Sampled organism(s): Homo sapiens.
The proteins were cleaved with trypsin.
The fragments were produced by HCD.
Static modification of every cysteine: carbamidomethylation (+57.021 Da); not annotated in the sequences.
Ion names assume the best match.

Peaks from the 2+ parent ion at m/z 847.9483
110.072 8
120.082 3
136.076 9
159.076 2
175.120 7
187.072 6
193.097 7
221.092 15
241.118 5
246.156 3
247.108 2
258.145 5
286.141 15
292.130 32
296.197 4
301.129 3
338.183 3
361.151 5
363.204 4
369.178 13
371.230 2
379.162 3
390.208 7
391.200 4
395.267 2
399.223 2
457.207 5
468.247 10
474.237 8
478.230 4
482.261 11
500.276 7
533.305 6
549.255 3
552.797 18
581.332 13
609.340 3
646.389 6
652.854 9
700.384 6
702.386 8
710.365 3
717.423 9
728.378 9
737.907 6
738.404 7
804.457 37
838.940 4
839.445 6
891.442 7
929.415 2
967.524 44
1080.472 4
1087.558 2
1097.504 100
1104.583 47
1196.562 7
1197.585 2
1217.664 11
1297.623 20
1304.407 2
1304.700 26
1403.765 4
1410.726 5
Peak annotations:
* 110.072 = imm H
* 136.076 = imm Y
* 159.076 = int SA
* 175.120 = y1
* 193.097 = a2
* 221.092 = b2
* 246.156 = y2
* 258.145 = int AVS
* 292.130 = b3
* 301.129 = int HY
* 338.183 = int SLH
* 363.204 = a4
* 371.230 = int AVSL
* 391.200 = b4
* 478.230 = b5
* 533.305 = y5
* 552.797 = y10(2+)
* 609.340 = y11(2+)
* 646.389 = y6
* 652.854 = y12(2+)
* 700.384 = a7
* 702.386 = y13(2+)
* 710.365 = b7-H2O
* 717.423 = y7
* 728.378 = b7
* 737.907 = y14(2+)
* 738.404 = y14(2+) M+1
* 804.457 = y8
* 838.940 = precursor-H2O(2+)
* 839.445 = precursor-NH3(2+)
* 891.442 = b8
* 967.524 = y9
* 1087.558 = y10-NH3
* 1104.583 = y10
* 1217.664 = y11
* 1304.700 = y12
* 1403.765 = y13
Top hit: GYAVSLHYSALSSLAR
Conf.: almost certain, 99%
Close rivals: none found
PTMs: none; Mass error: +1.9 ppm; Intensity explained: 59%; Backbone bonds with an ion: 12 of 15; Species: Homo sapiens; Neutral mass: 1693.882 Da